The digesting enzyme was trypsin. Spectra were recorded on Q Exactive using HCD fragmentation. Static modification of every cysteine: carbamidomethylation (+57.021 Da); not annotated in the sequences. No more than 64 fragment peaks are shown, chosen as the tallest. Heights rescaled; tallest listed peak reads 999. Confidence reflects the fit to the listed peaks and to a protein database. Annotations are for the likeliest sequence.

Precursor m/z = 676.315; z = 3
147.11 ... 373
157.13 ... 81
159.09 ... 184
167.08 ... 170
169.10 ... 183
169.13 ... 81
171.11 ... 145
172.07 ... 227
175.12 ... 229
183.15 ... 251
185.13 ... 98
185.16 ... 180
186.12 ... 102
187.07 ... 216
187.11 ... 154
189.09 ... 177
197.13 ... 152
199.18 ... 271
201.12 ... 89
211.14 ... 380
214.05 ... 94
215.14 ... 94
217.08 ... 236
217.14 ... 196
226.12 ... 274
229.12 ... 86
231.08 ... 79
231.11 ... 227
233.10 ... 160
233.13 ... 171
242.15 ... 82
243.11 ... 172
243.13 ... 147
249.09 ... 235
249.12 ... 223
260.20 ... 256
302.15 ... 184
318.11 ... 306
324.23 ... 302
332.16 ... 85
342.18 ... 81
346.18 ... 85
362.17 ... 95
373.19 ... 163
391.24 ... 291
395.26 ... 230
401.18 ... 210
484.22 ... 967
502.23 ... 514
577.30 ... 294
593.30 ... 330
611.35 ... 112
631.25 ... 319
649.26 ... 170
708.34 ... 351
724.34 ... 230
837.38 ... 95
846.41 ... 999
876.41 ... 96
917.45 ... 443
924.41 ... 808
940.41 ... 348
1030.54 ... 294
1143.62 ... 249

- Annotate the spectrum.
  147.11 = y1; 260.20 = y2; 391.24 = y3; 577.30 = y5; 708.34 = y6; 837.38 = y7; 924.41 = y8; 401.18 = b4; 502.23 = b5; 649.26 = b6; 484.22 = b5-H2O; 631.25 = b6-H2O; 226.12 = a3; 373.19 = a4; 242.15 = int IAG; 243.11 = int AGN; 318.11 = int EMG; 332.16 = int M[Oxidation]IA; 342.18 = int AGNV; 362.17 = int TM[Oxidation]I

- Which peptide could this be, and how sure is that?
  [Gln->pyro-Glu]-QAAFTM[Oxidation]IAGNVSEMGEMIK (very high)

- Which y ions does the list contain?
  y1, y2, y3, y5, y6, y7 and y8.

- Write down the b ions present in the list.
  b4, b5 and b6.